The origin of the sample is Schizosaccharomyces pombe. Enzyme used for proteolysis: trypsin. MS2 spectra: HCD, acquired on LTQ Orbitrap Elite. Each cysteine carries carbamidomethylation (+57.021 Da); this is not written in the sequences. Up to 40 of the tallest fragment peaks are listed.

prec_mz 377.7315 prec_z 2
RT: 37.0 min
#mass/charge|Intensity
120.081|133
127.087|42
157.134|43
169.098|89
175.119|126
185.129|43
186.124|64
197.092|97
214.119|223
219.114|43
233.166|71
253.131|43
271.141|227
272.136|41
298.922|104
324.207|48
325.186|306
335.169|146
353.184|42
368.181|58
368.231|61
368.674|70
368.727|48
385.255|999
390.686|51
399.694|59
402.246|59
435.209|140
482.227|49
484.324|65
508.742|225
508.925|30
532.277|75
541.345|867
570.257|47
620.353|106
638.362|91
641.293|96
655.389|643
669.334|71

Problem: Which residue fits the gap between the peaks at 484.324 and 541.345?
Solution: With a residue mass of 57.021, glycine (G) matches the gap of 57.021.

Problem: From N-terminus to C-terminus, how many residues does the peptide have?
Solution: 7 residues.

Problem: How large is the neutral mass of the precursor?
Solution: 753.448 Da, which is the difference m/z − 1.00728 multiplied by 2.

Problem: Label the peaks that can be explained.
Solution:
175.119,y1
186.124,a2
197.092,b2-NH3
214.119,b2
253.131,b3-H2O
271.141,b3
353.184,b4-NH3
368.231,y3-NH3
368.727,precursor-H2O 2+
385.255,y3
484.324,y4
541.345,y5
638.362,y6-NH3
655.389,y6

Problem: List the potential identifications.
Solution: VNGVPIR [near certain, 99%]

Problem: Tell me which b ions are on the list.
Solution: b2 and b3.

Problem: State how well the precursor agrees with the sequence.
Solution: From the calculated m/z, 377.7321, an error of -1.7 ppm follows.